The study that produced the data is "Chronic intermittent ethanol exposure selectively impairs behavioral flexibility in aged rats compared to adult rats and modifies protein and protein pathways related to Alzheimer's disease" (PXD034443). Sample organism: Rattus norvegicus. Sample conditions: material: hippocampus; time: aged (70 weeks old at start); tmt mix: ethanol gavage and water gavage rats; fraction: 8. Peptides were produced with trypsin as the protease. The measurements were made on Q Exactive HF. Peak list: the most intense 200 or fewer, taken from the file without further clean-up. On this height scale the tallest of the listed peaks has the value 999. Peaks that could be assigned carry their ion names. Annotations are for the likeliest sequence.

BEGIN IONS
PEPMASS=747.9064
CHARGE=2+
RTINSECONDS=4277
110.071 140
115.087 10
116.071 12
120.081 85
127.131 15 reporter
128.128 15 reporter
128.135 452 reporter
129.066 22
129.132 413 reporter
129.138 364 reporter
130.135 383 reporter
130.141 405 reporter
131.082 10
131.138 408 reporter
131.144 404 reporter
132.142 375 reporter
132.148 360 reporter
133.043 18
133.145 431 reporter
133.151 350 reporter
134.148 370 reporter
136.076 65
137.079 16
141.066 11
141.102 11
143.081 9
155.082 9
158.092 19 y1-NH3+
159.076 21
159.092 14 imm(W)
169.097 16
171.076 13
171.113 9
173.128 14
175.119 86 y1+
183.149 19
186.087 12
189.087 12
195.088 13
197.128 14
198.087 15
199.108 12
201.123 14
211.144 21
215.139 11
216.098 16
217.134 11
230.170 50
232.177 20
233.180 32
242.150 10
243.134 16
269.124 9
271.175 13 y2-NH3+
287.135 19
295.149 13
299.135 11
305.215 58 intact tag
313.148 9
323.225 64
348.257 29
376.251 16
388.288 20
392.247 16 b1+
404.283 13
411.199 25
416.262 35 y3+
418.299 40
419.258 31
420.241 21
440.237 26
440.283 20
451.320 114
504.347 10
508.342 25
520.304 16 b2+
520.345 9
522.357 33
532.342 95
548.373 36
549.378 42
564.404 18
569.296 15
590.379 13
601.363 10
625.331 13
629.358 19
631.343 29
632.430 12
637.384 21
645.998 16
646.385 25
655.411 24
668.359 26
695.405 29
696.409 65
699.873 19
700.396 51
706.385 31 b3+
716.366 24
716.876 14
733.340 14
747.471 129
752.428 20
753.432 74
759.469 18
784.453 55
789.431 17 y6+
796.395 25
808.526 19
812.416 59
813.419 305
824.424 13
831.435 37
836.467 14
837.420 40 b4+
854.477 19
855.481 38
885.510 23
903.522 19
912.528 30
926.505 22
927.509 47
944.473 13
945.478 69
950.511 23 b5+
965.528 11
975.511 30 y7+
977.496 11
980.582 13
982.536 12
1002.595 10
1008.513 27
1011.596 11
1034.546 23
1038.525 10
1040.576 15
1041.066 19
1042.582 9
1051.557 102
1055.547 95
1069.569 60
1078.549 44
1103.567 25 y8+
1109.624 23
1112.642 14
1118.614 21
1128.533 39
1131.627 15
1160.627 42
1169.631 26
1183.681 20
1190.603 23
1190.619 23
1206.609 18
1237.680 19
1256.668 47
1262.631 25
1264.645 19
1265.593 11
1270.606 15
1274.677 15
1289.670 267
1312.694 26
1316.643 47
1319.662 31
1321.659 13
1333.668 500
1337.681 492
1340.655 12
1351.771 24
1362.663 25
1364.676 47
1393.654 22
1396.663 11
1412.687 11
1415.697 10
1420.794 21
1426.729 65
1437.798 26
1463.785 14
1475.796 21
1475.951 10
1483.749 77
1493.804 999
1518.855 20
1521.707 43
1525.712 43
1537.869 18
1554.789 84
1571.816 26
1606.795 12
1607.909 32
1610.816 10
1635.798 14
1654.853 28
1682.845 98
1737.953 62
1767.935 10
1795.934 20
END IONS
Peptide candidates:
#1 [+304.2071]-SQWMLEQLR	0.90
PTMs: a TMTpro tag on the N-terminus | Matched intensity: 42% | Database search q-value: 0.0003 | Taxon: Rattus norvegicus | Precursor neutral mass: 1493.798 Da | Stretches of unproven order: Q7-L8